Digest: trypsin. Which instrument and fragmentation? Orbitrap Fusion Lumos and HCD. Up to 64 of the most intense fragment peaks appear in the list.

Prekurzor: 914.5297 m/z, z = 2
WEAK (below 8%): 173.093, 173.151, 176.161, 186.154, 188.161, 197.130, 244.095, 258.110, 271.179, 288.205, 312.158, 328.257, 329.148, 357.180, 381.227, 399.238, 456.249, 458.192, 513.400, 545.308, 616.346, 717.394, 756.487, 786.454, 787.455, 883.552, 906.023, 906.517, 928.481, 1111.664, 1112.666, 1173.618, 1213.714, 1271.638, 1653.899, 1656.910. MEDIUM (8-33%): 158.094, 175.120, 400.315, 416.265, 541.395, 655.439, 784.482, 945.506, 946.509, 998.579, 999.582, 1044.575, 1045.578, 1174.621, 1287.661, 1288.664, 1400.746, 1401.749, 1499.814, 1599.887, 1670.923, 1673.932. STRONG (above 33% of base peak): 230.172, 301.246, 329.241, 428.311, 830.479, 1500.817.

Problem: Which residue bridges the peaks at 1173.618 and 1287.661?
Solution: The residue matching the gap of 114.043 is asparagine (N), residue mass 114.043.

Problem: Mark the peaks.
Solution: 175.120 (y1+ +R) | 288.205 (y2+ +L) | 416.265 (y3+ +Q) | 545.308 (y4+ +E) | 616.346 (y5+ +A) | 717.394 (y6+ +T) | 830.479 (y7+ +L) | 945.506 (y8+ +D) | 1044.575 (y9+ +V) | 1173.618 (y10+ +E) | 1287.661 (y11+ +N) | 1400.746 (y12+ +L) | 1499.814 (y13+ +V) | 329.241 (b1+ +[TMT6plex]-V) | 428.311 (b2+ +V) | 541.395 (b3+ +L) | 655.439 (b4+ +N) | 784.482 (b5+ +E) | 883.552 (b6+ +V) | 998.579 (b7+ +D) | 1111.664 (b8+ +L) | 158.094 (y1-NH3+) | 271.179 (y2-NH3+) | 399.238 (y3-NH3+) | 928.481 (y8-NH3+) | 301.246 (a1+) | 400.315 (a2+) | 513.400 (a3+) | 756.487 (a5+) | 906.023 (p-NH3++) | 173.093 (int TA) | 244.095 (int NE) | 258.110 (int EQ) | 329.148 (int AEQ) | 357.180 (int LNE) | 456.249 (int VLNE) | 458.192 (int NEVD) | 230.172 (intact tag) | 906.517 (p-NH3++ isotope) | 946.509 (y8+ isotope) | 999.582 (b7+ isotope)

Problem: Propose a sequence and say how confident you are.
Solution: [TMT6plex]-VVLNEVDLTAEQLR
Conf.: 0.99
Could also be: -

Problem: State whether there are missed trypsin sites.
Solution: No missed cleavages.

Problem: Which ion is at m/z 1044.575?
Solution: The peak at m/z 1044.575 belongs to y9+, i.e. the last 9 residues (VDLTAEQLR), charge 1+.

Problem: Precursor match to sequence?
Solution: Theoretical m/z = 914.5225, thus error = +7.9 ppm.

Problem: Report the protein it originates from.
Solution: Glutamine--fructose-6-phosphate aminotransferase [isomerizing] (glmS, B8FX13), residues 276 to 289.